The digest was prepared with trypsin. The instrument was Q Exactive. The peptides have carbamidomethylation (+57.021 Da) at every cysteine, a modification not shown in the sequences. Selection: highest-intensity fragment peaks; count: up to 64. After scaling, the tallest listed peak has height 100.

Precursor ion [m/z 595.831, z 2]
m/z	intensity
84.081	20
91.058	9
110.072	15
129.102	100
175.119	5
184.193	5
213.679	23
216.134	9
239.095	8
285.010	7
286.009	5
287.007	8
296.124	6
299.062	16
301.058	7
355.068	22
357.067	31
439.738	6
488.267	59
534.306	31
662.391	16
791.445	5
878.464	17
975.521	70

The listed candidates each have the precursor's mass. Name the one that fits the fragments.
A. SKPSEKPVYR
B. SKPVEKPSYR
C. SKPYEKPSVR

A, i.e. SKPSEKPVYR. Matched b and y ions: 9 for A, 6 for B and 6 for C.

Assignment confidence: 0.99
Matched peaks: 84.08 imm K-NH3 | 175.12 y1 | 216.13 b2 | 439.74 y7++ | 488.27 y8++ | 534.31 y4 | 662.39 y5 | 791.45 y6 | 878.46 y7 | 975.52 y8